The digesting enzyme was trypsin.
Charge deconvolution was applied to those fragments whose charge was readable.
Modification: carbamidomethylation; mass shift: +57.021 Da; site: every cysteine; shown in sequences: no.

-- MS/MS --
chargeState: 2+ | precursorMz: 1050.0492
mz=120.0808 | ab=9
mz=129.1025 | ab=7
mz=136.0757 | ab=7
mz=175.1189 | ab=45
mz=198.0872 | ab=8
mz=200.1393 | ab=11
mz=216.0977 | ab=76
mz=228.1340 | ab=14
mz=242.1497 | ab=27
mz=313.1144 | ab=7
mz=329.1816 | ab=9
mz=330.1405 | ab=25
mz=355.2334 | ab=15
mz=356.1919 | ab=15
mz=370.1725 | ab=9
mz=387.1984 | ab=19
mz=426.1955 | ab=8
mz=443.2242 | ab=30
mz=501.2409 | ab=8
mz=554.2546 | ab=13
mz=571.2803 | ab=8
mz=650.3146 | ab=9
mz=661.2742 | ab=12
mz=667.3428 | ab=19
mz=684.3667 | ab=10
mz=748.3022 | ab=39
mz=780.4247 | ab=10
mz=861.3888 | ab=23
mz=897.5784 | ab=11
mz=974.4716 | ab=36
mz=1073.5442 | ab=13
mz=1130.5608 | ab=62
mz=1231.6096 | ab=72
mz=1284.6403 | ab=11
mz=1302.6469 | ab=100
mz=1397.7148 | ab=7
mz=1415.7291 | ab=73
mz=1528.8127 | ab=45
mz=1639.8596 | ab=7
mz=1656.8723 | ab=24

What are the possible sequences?
NTNLQLLATGVLLSCNPDR (99%)

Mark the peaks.
175.1189	y1
198.0872	b2-H2O
200.1393	int. NL-CO
216.0977	b2
228.1340	int. NL
242.1497	int. LQ
313.1144	b3-NH3
329.1816	int. TNL
330.1405	b3
355.2334	int. LQL
356.1919	int. NLQ
370.1725	y3-NH3
387.1984	y3
426.1955	b4-NH3
443.2242	b4
501.2409	y4
554.2546	b5-NH3
571.2803	b5
661.2742	y5
667.3428	b6-NH3
684.3667	b6
748.3022	y6
780.4247	b7-NH3
861.3888	y7
974.4716	y8
1073.5442	y9
1130.5608	y10
1231.6096	y11
1284.6403	y12-H2O
1302.6469	y12
1397.7148	y13-H2O
1415.7291	y13
1528.8127	y14
1639.8596	y15-NH3
1656.8723	y15

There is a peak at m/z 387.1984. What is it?
m/z: 387.1984 | Ion: y3 | Description: the last 3 residues (PDR), charge 1+

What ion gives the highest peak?
The peak at m/z 1302.6469 is the ion y12, which here means the last 12 residues (ATGVLLSCNPDR), charge 1+.

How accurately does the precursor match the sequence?
Theory gives m/z 1050.0493; the error is then -0.1 ppm.

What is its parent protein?
Pre-rRNA-processing protein TSR1 homolog (LOC118262148, A0A9R0E2N4, Spodoptera frugiperda), residues 664 to 682; number of other genes with the same peptide: 1.